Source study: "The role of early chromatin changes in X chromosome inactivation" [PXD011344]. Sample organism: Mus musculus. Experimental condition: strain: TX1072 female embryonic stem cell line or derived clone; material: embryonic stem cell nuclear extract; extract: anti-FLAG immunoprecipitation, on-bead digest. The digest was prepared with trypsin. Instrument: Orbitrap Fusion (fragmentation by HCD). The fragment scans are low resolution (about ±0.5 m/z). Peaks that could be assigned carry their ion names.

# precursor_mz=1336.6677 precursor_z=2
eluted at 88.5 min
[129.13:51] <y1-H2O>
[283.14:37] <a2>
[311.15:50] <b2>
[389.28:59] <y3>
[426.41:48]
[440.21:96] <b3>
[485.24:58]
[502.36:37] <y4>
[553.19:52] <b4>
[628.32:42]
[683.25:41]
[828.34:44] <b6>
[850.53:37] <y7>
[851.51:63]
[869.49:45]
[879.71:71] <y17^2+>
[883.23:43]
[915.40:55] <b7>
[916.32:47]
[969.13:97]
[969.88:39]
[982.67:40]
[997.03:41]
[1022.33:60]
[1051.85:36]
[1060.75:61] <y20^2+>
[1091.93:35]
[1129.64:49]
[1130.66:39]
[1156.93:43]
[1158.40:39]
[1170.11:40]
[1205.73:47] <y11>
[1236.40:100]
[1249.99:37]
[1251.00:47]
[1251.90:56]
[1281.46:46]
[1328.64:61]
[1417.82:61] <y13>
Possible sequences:
1) YFEIQFSPGGEPDGGKISNFLLEK, probability 90%
Modified residues: none; Molecular formula: C124H182N28O38; Error: +1.4 ppm; Bond coverage: 10 of 23; Protein: Unconventional myosin-Ie (Myo1e, E9Q634); Residues: 173-196; Stretches of unproven order: Y1-F2, Q5-F6, P8-E11, P12-D13, G14-I17, S18-F20, L22-K24